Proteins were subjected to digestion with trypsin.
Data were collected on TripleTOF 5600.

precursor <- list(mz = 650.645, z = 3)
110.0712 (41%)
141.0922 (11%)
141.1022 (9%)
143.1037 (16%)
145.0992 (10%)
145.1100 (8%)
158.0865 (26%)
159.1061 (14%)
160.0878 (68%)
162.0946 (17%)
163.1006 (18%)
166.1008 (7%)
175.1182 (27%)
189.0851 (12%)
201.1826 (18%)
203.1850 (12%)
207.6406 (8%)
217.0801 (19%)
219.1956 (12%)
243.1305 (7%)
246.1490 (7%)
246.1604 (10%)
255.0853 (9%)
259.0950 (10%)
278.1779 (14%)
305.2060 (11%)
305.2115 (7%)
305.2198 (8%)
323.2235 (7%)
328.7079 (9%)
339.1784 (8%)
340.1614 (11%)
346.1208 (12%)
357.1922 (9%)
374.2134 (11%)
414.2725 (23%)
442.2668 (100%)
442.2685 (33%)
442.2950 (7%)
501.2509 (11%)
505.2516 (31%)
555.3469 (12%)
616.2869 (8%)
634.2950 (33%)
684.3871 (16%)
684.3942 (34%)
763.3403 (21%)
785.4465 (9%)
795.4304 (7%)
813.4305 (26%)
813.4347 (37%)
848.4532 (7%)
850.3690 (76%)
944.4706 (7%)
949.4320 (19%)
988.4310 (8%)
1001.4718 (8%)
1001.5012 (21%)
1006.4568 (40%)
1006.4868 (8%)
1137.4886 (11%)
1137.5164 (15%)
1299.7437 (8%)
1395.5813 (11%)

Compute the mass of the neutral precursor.
1948.913 Da, where the mass equals 3 times (m/z − 1.00728).

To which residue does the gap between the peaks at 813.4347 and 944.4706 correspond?
Subtraction gives 131.0359, which matches the residue mass of methionine (M) (131.0405).

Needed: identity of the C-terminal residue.
The residue is arginine (R).

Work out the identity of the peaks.
175.1182 y1, 374.2134 y3, 505.2516 y4, 634.2950 y5, 763.3403 y6, 850.3690 y7, 949.4320 y8, 1006.4568 y9, 1137.4886 y10, 1395.5813 y12, 442.2685 b1, 555.3469 b2, 278.1779 b2^2, 684.3942 b3, 813.4347 b4, 944.4706 b5, 1001.5012 b6, 501.2509 b6^2, 616.2869 y5-18, 795.4304 b4-18, 414.2725 a1, 785.4465 a4, 189.0851 int. SE-28, 217.0801 int. SE, 243.1305 int. LE, 346.1208 int. SEE, 110.0712 imm. H, 305.2115 whole tag

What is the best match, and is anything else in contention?
(+304.21)-HLEEMGVSEEMQAR, probability 0.99